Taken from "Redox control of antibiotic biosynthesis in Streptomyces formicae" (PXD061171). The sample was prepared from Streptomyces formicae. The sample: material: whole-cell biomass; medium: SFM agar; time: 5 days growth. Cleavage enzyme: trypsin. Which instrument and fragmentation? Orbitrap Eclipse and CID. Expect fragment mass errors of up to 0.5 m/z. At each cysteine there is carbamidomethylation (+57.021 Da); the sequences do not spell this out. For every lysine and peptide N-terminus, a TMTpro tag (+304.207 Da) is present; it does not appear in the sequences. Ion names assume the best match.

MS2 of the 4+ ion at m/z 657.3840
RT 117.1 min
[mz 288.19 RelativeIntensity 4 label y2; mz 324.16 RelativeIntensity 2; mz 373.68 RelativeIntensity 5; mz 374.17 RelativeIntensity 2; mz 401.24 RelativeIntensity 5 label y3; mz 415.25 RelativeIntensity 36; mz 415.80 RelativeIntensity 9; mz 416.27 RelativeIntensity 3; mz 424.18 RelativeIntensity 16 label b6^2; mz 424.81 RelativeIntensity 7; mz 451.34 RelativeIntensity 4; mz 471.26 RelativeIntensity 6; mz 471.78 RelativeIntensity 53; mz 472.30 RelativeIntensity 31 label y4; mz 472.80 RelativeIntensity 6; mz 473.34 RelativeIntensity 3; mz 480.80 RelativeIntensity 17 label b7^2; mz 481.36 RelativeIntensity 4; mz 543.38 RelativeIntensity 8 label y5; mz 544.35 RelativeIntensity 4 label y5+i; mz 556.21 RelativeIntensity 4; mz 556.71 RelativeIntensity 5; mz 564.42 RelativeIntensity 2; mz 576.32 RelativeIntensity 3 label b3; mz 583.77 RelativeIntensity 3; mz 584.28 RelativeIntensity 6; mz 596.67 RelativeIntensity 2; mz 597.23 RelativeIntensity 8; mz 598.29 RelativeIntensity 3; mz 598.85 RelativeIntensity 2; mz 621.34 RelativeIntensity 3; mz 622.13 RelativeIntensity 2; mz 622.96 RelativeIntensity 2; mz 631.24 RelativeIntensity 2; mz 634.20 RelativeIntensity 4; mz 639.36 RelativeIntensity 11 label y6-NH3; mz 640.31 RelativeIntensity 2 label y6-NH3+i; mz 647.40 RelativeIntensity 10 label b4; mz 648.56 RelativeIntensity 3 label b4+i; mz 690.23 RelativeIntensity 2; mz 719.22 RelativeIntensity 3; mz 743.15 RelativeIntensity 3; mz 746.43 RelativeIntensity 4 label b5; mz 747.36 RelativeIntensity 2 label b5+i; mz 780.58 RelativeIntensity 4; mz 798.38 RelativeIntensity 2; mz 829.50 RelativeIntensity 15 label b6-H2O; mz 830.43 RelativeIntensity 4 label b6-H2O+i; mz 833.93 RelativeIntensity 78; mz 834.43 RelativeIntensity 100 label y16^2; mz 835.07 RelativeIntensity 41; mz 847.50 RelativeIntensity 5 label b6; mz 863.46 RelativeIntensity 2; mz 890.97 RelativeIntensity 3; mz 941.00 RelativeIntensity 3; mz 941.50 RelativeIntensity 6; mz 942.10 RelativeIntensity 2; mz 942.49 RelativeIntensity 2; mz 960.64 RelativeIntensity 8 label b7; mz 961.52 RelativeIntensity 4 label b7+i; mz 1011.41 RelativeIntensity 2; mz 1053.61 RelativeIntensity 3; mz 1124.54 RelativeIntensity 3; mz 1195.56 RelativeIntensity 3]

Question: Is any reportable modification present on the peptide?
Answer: None to report.

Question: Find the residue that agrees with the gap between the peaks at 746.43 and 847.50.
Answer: With a residue mass of 101.05, threonine (T) matches the gap of 101.07.

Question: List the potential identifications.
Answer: AEAAVTLPVEPVEFAAALAALLR (firm, 99%)